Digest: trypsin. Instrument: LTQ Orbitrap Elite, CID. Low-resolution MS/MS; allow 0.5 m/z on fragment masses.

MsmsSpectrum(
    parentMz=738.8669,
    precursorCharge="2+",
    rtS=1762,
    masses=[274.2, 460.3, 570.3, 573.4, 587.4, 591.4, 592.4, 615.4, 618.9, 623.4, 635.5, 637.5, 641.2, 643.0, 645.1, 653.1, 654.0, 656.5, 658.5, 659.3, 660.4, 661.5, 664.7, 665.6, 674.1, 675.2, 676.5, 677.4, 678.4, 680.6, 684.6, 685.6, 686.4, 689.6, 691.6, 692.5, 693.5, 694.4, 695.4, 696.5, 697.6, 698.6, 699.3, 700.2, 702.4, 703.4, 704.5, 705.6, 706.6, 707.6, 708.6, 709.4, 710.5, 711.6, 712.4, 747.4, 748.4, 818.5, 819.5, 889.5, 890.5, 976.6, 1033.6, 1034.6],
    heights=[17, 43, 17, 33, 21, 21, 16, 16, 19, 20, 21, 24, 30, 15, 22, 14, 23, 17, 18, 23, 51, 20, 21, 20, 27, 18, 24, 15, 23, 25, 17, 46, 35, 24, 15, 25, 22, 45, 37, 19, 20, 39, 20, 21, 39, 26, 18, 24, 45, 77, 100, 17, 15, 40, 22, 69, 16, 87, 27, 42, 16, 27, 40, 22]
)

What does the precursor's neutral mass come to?
Computed: 1475.719 Da. Method: (m/z − 1.00728) × 2.

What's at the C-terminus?
Arginine, R.

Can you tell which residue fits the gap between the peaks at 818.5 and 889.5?
The gap comes to 71.0. The residue that fits is alanine (A), residue mass 71.0.

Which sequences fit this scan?
VADGTGSAASSIGEVR 99%

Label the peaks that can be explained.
{"y2": 274.2, "y4": 460.3, "b7-H2O": 570.3, "y5": 573.4, "y14++": 654.0, "b8": 659.3, "y6": 660.4, "y6 isotope": 661.5, "y7": 747.4, "y7 isotope": 748.4, "y8": 818.5, "y8 isotope": 819.5, "y9": 889.5, "y9 isotope": 890.5, "y10": 976.6, "y11": 1033.6, "y11 isotope": 1034.6}